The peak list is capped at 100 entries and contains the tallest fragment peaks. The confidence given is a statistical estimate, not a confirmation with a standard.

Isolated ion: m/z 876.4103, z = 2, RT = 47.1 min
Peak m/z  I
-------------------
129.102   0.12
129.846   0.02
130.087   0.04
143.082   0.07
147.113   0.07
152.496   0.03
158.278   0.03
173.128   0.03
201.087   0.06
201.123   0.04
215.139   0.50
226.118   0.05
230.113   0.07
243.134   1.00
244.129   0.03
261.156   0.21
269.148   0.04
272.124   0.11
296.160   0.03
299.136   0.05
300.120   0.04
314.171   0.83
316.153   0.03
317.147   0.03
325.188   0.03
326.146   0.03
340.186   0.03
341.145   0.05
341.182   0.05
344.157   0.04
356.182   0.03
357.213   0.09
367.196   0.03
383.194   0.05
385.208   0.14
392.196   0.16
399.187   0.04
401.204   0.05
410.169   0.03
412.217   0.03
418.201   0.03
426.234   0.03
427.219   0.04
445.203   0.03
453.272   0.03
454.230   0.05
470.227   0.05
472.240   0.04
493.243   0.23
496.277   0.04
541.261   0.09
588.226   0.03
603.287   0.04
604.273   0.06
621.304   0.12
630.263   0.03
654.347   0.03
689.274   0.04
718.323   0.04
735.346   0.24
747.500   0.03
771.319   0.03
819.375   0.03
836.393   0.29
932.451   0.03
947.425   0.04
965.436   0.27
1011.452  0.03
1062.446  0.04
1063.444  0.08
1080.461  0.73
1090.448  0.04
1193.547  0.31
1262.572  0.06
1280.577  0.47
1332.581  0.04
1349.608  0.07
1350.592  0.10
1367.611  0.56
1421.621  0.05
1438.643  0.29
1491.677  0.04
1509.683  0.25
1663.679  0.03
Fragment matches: 147.113 [y1]; 261.156 [y2]; 392.196 [y3]; 493.243 [y4]; 621.304 [y5]; 735.346 [y6]; 836.393 [y7]; 965.436 [y8]; 1080.461 [y9]; 1193.547 [y10]; 1280.577 [y11]; 1367.611 [y12]; 1438.643 [y13]; 1509.683 [y14]; 243.134 [b2]; 314.171 [b3]; 385.208 [b4]; 472.240 [b5]; 129.102 [y1-H2O]; 130.087 [y1-NH3]; 244.129 [y2-NH3]; 603.287 [y5-H2O]; 604.273 [y5-NH3]; 718.323 [y6-NH3]; 947.425 [y8-H2O]; 1062.446 [y9-H2O]; 1063.444 [y9-NH3]; 1262.572 [y11-H2O]; 1349.608 [y12-H2O]; 1350.592 [y12-NH3]; 1421.621 [y13-NH3]; 296.160 [b3-H2O]; 367.196 [b4-H2O]; 454.230 [b5-H2O]; 541.261 [b6-H2O]; 654.347 [b7-H2O]; 215.139 [a2]; 357.213 [a4]; 143.082 [int AA]; 173.128 [int SL-CO]; 201.087 [int EA]; 201.123 [int SL]; 230.113 [int QT]; 272.124 [int EAA]; 316.153 [int SLD]; 317.147 [int AASS]; 326.146 [int TNQ-H2O]; 344.157 [int TNQ]; 445.203 [int TNQT]
Best candidate: LEAASSLDETNQTMNK (0.99)
Theoretical neutral mass: 1750.8043 Da; Precursor error: +1.0 ppm; Matched intensity: 87%; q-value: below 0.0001; From protein: Kinesin-like protein KIF20B isoform X1 (LOC113499871, A0A7E5W7P1); Measured neutral mass: 1750.806 Da; Order taken from the database: L1-E2

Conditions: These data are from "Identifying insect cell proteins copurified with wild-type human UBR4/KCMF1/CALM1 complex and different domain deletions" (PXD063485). This one is from Trichoplusia ni. Conditions of this sample: strain: High Five cells; material: purified recombinant human UBR4/KCMF1/CALM1 complex with copurified insect proteins; extract: HisTrap affinity and size-exclusion purification. Protein cleavage by trypsin. Instrument: Orbitrap Exploris 480; fragmentation: HCD.